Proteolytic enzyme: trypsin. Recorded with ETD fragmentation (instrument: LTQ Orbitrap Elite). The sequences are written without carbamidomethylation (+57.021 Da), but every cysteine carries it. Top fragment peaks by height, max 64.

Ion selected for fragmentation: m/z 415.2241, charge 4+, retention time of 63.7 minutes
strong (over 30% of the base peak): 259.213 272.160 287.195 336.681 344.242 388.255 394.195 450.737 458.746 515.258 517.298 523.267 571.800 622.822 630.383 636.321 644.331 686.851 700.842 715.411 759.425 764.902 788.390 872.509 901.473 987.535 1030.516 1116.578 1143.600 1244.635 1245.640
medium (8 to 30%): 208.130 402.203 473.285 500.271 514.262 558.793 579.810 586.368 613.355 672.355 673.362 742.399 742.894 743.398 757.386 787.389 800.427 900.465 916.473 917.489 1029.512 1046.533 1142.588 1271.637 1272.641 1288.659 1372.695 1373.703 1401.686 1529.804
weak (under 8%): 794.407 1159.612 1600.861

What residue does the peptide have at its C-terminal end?
That is lysine (K).

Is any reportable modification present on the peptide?
No modifications to list.

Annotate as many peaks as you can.
394.195 is z6^2+, 287.195 is z2, 686.851 is c11^2+, 872.509 is c7, 450.737 is z7^2+, 517.298 is c4, 571.800 is z9^2+, 515.258 is z8^2+, 759.425 is c6, 622.822 is c10^2+, 764.902 is c12^2+, 336.681 is z5^2+, 630.383 is c5, 388.255 is c3, 272.160 is z4^2+, 987.535 is c8, 1116.578 is c9, 636.321 is z10^2+, 788.390 is z6+H, 901.473 is z7+H, 1143.600 is z9+H, 259.213 is c2, 1030.516 is z8+H, 1245.640 is c10 13C, 700.842 is z11^2+, 1244.635 is c10, 673.362 is z5+H, 1272.641 is z10+H, 672.355 is z5, 787.389 is z6, 900.465 is z7, 1029.512 is z8, 1401.686 is z11+H, 1372.695 is c11, 558.793 is c9^2+, 208.130 is z3^2+, 757.386 is z12^2+, 1142.588 is z9, 1271.637 is z10

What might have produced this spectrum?
KLEELELDEQQRK
Estimated probability: 0.99
Could also be: nothing close

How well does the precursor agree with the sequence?
The theoretical m/z is 415.2243, which gives an error of -0.6 ppm.